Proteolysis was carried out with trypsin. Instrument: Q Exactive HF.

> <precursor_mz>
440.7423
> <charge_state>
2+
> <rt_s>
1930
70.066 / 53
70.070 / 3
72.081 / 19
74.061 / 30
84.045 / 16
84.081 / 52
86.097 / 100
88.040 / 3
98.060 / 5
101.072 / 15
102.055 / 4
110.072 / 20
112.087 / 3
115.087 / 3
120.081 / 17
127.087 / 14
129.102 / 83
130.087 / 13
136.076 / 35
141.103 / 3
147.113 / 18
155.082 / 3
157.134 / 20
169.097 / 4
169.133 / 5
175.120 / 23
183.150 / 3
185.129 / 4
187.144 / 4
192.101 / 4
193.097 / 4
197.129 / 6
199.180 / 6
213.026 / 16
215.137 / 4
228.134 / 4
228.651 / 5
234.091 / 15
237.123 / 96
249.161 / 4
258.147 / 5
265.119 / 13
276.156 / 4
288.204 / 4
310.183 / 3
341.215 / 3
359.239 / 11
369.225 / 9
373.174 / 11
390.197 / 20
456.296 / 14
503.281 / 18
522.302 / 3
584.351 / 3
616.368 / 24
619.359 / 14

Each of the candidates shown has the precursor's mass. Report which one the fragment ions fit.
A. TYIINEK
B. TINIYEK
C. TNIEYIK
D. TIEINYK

Option A. Series b and y, matched ions: 6 for A, 3 for B, 1 for C and 2 for D.

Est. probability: 0.99
Labelled peaks: 74.061 [a1]; 84.045 [imm E-18]; 84.081 [imm K-17]; 86.097 [imm L/I]; 102.055 [imm E]; 129.102 [y1-18]; 130.087 [y1-17]; 136.076 [imm Y]; 147.113 [y1]; 228.134 [IN internal]; 237.123 [a2]; 258.147 [y2-18]; 265.119 [b2]; 276.156 [y2]; 373.174 [y3-17]; 390.197 [y3]; 503.281 [y4]; 616.368 [y5]